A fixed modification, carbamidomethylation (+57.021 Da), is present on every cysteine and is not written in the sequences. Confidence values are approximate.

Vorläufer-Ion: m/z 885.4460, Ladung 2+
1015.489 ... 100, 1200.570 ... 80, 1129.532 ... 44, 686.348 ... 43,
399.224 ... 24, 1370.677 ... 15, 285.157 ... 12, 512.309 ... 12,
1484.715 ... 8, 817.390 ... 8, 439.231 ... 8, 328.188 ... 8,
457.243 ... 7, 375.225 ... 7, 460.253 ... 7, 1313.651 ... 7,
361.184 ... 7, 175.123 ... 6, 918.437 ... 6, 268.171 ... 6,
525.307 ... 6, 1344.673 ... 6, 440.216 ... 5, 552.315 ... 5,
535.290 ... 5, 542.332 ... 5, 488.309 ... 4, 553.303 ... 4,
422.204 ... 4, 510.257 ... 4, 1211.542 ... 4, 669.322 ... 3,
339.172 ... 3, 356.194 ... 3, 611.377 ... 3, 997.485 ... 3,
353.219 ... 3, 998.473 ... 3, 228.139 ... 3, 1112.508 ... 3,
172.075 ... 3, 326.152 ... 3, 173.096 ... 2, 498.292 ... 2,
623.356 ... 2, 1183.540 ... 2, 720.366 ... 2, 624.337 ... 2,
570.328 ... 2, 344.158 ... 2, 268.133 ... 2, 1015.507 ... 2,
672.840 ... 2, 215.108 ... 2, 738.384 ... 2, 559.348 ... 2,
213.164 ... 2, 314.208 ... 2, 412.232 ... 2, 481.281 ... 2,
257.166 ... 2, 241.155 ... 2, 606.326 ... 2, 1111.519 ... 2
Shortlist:
- ATINGIANPTMPEVGER [confident, 99%]
Modified residues: none; Chemical formula: C74H124N22O26S; Intensity explained: 73%; Precursor neutral mass: 1768.877 Da
Explained peaks: int. ING (285.157), y3-NH3 (344.158), int. NGIA (356.194), y3 (361.184), b5-H2O (439.231), b5-NH3 (440.216), b5 (457.243), y4 (460.253), a6 (542.332), b6-H2O (552.315), b6-NH3 (553.303), b6 (570.328), b7-H2O (623.356), b7-NH3 (624.337), y6-NH3 (669.322), y6 (686.348), b8-NH3 (738.384), y7 (817.390), y8 (918.437), y9-H2O (997.485), y9 (1015.489), y10-H2O (1111.519), y10-NH3 (1112.508), y10 (1129.532), y11-NH3 (1183.540), y11 (1200.570), y12 (1313.651), y13 (1370.677), y14 (1484.715)

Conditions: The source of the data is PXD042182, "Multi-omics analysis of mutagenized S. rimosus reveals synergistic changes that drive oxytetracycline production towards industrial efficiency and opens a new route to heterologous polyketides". In terms of species, the sample is from Streptomyces rimosus subsp. rimosus. Conditions of this sample: material: cells. The proteins underwent trypsin digestion. Measurements were performed with Q Exactive HF as the instrument. Fragment peaks have been charge-reduced to 1+ wherever their charge could be determined.